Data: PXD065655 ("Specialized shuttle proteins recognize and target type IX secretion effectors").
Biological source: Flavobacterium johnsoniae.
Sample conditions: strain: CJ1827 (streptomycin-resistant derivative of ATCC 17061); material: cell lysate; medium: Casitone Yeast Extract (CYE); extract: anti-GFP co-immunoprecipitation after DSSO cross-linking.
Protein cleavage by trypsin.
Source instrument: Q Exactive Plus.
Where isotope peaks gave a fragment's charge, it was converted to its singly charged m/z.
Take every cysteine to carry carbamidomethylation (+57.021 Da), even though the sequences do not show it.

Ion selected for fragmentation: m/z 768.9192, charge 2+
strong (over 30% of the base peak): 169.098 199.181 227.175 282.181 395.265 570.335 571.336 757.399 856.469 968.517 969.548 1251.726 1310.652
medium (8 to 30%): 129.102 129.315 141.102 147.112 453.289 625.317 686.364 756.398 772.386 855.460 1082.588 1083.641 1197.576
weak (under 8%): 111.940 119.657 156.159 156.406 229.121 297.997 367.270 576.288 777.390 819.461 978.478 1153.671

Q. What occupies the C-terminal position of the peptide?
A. Lysine, written K.

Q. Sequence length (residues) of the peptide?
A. 13 amino acid residues.

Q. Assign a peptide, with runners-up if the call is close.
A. IIIDNPVFTEFTK, confident

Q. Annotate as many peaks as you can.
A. y1-H2O+ (129.102), y1+ (147.112), a2+ (199.181), b2+ (227.175), y5+ (625.317), y6+ (772.386), y8+ (968.517), y10+ (1197.576), y11+ (1310.652)

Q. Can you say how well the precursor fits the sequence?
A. m/z calculated: 768.9190. Resulting error: +0.2 ppm.

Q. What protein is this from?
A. Uncharacterized lipoprotein YddW, UPF0748 family (SAMN05444388_106142, A0A1M5Q0T9), residues 409 to 421 (other genes whose proteins hold it: 1).